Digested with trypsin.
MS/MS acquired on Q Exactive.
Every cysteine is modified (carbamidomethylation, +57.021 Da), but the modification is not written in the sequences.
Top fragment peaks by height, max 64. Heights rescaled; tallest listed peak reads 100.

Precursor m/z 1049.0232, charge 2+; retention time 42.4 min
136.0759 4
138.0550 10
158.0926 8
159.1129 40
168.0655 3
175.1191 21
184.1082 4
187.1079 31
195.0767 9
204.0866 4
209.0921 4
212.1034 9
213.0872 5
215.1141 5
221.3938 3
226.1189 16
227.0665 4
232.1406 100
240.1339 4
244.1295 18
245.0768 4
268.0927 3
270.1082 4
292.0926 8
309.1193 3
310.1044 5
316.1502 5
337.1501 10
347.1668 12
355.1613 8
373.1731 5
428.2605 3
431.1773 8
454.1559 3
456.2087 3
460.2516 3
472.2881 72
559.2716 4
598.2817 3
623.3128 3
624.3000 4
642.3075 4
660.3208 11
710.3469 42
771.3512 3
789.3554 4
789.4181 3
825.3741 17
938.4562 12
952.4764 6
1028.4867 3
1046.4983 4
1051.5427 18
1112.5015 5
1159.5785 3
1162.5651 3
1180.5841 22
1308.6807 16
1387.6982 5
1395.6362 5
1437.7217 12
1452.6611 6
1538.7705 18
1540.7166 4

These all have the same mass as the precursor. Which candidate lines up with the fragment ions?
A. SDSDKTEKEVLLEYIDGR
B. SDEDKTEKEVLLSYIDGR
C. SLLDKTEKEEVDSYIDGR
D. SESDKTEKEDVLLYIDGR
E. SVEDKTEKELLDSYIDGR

The answer is SVEDKTEKELLDSYIDGR, option E.

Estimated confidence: 99%
Annotation: 175.1191 [y_1], 232.1406 [y_2], 347.1668 [y_3], 460.2516 [y_4], 623.3128 [y_5], 710.3469 [y_6], 825.3741 [y_7], 938.4562 [y_8], 1051.5427 [y_9], 1180.5841 [y_10], 1308.6807 [y_11], 1437.7217 [y_12], 1538.7705 [y_13], 187.1079 [b_2], 316.1502 [b_3], 431.1773 [b_4], 559.2716 [b_5], 660.3208 [b_6], 789.3554 [b_7], 1046.4983 [b_9], 1159.5785 [b_10], 1387.6982 [b_12], 158.0926 [y_1-NH3], 215.1141 [y_2-NH3], 1162.5651 [y_10-H2O], 642.3075 [b_6-H2O], 771.3512 [b_7-H2O], 1028.4867 [b_9-H2O], 159.1129 [a_2], 227.0665 [int ED-H2O], 244.1295 [int DK], 245.0768 [int ED], 355.1613 [int EDK-H2O], 373.1731 [int EDK], 136.0759 [immonium Y]
Probable second peptide in the scan: NPDGSSSGPWCYTTDPTVR (2+), giving 212.1034 [b_2], 472.2881 [y_4], 952.4764 [y_8], 1112.5015 [y_9], 1395.6362 [y_11], 1452.6611 [y_12]